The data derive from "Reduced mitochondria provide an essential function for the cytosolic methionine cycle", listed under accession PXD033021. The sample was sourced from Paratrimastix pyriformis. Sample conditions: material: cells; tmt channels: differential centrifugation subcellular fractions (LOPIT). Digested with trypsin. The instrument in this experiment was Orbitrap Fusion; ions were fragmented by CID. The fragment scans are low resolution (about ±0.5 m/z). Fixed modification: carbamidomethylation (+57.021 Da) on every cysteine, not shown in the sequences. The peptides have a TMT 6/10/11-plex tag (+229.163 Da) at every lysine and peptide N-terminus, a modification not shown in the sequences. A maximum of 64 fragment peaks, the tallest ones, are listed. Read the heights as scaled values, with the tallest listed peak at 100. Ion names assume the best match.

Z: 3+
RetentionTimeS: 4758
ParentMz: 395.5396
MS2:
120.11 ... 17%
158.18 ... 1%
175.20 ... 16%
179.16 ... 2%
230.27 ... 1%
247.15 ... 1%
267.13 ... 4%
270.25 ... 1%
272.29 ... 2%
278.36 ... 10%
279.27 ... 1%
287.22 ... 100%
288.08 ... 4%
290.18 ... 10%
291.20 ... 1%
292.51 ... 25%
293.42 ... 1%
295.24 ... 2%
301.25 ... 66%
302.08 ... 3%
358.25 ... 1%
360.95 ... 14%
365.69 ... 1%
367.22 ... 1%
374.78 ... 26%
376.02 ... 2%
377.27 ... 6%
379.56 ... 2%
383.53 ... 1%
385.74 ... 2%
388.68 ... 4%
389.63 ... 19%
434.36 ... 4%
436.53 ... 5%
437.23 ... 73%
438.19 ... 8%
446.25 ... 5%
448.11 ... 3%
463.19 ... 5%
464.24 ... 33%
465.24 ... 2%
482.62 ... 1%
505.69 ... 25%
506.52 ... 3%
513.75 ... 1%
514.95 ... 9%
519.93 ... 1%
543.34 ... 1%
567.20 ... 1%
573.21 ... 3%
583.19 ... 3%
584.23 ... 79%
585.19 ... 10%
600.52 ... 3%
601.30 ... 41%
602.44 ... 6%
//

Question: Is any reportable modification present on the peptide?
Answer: None.

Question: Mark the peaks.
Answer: y1 (175.20) | y2 (290.18) | y3 (437.23) | y4 (584.23) | y5 2+ (360.95) | b1 (377.27) | b2 (464.24) | b3 (601.30) | b3 2+ (301.25) | b4 2+ (374.78) | b6 2+ (505.69) | b2-H2O (446.25) | parent-H2O 3+ (389.63) | F immonium (120.11) | y3 isotope (438.19) | b2 isotope (465.24) | y4 isotope (585.19) | b3 isotope (602.44)

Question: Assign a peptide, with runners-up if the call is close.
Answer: FSHFFDR, probability 99%

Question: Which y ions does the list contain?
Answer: y1, y2, y3, y4 and y5.